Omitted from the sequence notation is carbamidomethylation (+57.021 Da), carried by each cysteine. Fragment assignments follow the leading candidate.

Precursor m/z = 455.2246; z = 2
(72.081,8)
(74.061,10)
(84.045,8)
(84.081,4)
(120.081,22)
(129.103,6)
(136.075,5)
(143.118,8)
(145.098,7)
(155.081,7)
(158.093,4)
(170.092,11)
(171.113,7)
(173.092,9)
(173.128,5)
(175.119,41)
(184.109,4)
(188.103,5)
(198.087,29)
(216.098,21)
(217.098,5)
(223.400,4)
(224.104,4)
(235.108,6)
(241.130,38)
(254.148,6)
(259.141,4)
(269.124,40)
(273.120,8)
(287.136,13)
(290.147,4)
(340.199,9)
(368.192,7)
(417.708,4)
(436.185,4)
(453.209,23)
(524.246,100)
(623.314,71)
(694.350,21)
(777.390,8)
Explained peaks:
ion	m/z
V immonium	72.081
T immonium	74.061
Y immonium	136.075
AV-CO internal	143.118
TA-CO internal	145.098
TA-H2O internal	155.081
y_1-NH3	158.093
AV internal	171.113
TA internal	173.092
y_1	175.119
a_3	188.103
b_3-H2O	198.087
b_3	216.098
AY internal	235.108
a_4	259.141
b_4-H2O	269.124
y_2-NH3	273.120
b_4	287.136
y_2	290.147
b_5-H2O	368.192
y_8-H2O^2	417.708
y_3-NH3	436.185
y_3	453.209
y_4	524.246
y_5	623.314
y_6	694.350
y_7-H2O	777.390
Match: GGTAVAYDR - high, 99%
Elemental formula: C38H60N12O14
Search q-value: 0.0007
Protein: ATP-dependent 6-phosphofructokinase subunit beta (PFK2, P16862)
Residues the ladder does not order: G1-T3

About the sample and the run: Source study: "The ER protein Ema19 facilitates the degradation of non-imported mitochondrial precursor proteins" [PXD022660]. The study's record names Chlamydomonas reinhardtii and Saccharomyces cerevisiae. Experimental condition: material: cell lysate; medium: full medium with 2% glucose; extract: GFP-Trap co-immunoprecipitation, on-bead tryptic digest. The protease here was trypsin. Spectrometer: Q Exactive HF. The software merged each recognised isotope cluster into one peak at charge 1.